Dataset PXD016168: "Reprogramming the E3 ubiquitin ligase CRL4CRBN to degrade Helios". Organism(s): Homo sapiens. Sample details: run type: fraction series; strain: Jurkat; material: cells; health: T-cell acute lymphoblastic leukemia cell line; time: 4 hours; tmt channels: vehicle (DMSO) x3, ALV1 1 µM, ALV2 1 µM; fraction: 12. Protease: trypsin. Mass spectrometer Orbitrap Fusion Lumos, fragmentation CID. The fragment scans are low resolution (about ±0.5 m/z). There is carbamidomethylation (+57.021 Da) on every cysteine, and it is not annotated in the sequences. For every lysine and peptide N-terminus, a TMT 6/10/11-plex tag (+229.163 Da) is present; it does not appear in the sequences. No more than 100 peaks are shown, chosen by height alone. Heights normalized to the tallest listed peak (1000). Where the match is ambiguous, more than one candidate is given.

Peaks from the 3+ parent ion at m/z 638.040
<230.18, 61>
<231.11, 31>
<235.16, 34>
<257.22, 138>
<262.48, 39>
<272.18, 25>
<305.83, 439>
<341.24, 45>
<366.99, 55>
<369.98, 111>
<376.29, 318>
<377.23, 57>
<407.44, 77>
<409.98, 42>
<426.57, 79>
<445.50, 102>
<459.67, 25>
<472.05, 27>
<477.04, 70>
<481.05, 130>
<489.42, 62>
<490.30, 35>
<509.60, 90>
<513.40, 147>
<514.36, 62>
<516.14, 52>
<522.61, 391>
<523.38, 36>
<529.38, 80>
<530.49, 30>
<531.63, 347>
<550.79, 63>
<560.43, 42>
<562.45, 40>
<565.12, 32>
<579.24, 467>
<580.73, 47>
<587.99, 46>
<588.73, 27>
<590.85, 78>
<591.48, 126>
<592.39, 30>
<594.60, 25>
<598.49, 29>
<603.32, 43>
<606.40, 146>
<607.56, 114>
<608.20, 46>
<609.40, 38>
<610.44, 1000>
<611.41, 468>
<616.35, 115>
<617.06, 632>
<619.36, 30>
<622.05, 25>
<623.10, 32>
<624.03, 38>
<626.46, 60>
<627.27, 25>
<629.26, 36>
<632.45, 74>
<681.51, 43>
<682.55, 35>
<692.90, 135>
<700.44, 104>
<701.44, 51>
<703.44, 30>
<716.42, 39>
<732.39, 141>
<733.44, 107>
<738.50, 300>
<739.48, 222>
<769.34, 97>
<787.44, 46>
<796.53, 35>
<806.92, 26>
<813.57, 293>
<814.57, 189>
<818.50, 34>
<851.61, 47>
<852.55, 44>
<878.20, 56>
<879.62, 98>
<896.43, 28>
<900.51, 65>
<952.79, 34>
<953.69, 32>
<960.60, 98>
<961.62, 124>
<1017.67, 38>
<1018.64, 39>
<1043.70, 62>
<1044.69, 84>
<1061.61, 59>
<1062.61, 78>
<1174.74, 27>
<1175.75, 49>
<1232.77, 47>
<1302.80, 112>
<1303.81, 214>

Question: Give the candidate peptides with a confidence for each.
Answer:
1. ALDNGLFTLGAPHK | 0.99

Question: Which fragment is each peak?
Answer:
| m/z | ion |
|---|---|
| 610.44 | y3 |
| 611.41 | y3 iso1 |
| 305.83 | y3(2+) |
| 522.61 | b8-18(2+) |
| 531.63 | b8(2+) |
| 376.29 | y1 |
| 738.50 | y5 |
| 813.57 | b6 |
| 814.57 | b6 iso1 |
| 513.40 | y2 |
| 257.22 | y2(2+) |
| 481.05 | b7(2+) |
| 616.35 | b10(2+) |
| 1302.80 | b11 |
| 369.98 | y5(2+) |
| 700.44 | b5 |
| 960.60 | b7 |
| 769.34 | b13(2+) |
| 529.38 | b3 |
| 477.04 | y7(2+) |
| 514.36 | y2 iso1 |
| 1061.61 | b8 |
| 377.23 | y1 iso1 |
| 701.44 | b5 iso1 |
| 851.61 | y6 |
| 681.51 | y4 |
| 796.53 | b6-17 |
| 530.49 | b3 iso1 |
| 1174.74 | b9 |

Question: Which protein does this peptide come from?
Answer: Protein FRG1 (FRG1, Q14331), residues 72 to 85.

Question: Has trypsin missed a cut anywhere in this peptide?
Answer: None were missed.

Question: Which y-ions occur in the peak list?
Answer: y1, y2, y3, y4, y5, y6 and y7.

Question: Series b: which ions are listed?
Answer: b3, b5, b6, b7, b8, b9, b10, b11 and b13.